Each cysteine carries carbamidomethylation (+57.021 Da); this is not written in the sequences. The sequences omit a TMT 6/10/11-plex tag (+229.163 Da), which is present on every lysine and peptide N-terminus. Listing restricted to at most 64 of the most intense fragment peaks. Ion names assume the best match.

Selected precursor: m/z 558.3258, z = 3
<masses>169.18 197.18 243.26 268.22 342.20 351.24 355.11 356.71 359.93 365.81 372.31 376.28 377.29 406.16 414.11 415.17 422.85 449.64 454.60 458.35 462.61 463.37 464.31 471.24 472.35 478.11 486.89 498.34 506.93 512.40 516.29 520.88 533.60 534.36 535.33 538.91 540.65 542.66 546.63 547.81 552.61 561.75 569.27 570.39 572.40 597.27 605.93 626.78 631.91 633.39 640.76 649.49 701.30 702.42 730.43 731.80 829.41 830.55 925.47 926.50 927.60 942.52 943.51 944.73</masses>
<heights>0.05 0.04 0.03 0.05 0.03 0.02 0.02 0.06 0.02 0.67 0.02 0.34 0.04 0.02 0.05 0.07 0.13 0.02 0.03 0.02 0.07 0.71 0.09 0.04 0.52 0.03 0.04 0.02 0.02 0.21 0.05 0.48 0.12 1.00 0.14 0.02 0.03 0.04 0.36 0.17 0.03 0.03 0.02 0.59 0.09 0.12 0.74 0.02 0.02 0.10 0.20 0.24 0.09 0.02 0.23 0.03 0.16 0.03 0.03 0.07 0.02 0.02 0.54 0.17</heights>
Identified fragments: 356.71 -> y5-18(2+); 365.81 -> y5(2+); 376.28 -> y1; 377.29 -> y1+i; 415.17 -> b5(2+); 422.85 -> y6(2+); 463.37 -> y2; 464.31 -> y2+i; 471.24 -> b2; 472.35 -> b6(2+); 486.89 -> y7(2+); 516.29 -> y3-18; 520.88 -> b7(2+); 534.36 -> y3; 535.33 -> y3+i; 570.39 -> b8(2+); 572.40 -> b3; 605.93 -> b9(2+); 633.39 -> y4; 649.49 -> b10(2+) or y10-18(2+); 701.30 -> b4; 702.42 -> b4+i; 730.43 -> y5; 829.41 -> b5; 830.55 -> b5+i; 925.47 -> b6-18; 926.50 -> b6-17; 927.60 -> b6-17+i; 943.51 -> b6
Peptide candidates: {"QLTEQNPVASK": 0.99}
Theoretical neutral mass: 1671.9561 Da
Precursor mass error: -0.3 ppm
Matched intensity: 77%
Backbone bonds with an ion: 9 of 10
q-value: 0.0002
Source protein: 60S ribosomal protein L11 (PAPYR_9402, A0ABQ8UFL0)
Taxon: Paratrimastix pyriformis
Neutral mass: 1671.956 Da
Residues the ladder does not order: Q1-L2

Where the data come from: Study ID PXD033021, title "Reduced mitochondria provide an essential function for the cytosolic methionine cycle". The biological material was derived from Paratrimastix pyriformis. Experimental condition: material: cells; tmt channels: differential centrifugation subcellular fractions (LOPIT). Proteins were subjected to digestion with trypsin. Mass spectrometer: Orbitrap Fusion. Fragmentation method: CID. Fragment tolerance: 0.5 m/z.